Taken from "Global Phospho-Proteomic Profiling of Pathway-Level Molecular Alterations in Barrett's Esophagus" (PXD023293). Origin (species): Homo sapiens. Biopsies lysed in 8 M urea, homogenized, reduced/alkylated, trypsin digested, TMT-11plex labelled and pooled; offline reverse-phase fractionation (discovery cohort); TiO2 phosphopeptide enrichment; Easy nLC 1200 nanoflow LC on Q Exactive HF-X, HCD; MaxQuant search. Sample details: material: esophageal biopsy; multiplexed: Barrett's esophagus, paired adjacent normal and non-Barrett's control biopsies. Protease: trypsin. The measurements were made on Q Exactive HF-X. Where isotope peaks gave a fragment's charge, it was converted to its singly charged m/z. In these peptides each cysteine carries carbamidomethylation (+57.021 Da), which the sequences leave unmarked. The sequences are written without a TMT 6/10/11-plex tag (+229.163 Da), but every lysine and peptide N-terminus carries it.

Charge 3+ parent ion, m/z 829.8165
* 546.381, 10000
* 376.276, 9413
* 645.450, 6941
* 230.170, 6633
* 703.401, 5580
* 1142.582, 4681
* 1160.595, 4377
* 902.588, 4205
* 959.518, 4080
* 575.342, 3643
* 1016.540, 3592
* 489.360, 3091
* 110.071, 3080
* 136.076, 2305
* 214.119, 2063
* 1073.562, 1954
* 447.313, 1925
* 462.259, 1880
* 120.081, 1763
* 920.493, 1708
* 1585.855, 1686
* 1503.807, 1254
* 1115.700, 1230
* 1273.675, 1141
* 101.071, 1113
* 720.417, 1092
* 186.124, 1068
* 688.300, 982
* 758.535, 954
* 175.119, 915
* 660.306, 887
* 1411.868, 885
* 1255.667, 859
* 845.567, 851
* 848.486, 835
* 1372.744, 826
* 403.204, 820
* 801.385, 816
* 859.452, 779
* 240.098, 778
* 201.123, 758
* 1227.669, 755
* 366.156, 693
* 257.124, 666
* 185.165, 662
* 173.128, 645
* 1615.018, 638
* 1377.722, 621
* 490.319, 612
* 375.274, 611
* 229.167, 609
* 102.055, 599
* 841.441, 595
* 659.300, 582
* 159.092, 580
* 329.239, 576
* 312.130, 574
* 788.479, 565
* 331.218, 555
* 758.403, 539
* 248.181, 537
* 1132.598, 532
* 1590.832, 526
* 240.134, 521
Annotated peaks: {"376.276": "y1 +K", "489.360": "y2 +L", "546.381": "y3 +G", "645.450": "y4 +V", "758.535": "y5 +I", "845.567": "y6 +S", "902.588": "y7 +G", "1115.700": "y9 +NV", "331.218": "b1 +T", "462.259": "b2 +M", "575.342": "b3 +I", "703.401": "b4 +Q", "959.518": "b6 +QQ", "1016.540": "b7 +G", "1073.562": "b8 +G", "1160.595": "b9 +S", "1273.675": "b10 +I", "1372.744": "b11 +V", "1585.855": "b13 +NV", "1142.582": "b9-H2O", "1255.667": "b10-H2O", "1132.598": "a9", "173.128": "internal SI-CO", "186.124": "internal VN-CO", "201.123": "internal SI", "214.119": "internal VN", "257.124": "internal QQ", "101.071": "imm(Q)", "230.170": "tag ion"}
Candidates:
1. TMIQQQGGSIVNVGSIVGLK	near certain, 99%
PTMs: only the fixed ones | Theoretical neutral mass: 2486.4296 Da | Error: -0.8 ppm | Protein: 3-oxoacyl-[acyl-carrier-protein] reductase (CBR4, Q8N4T8) | Location: 121-140 | Organism: Homo sapiens | Measured neutral mass: 2486.428 Da | Residues the ladder does not order: N12-V13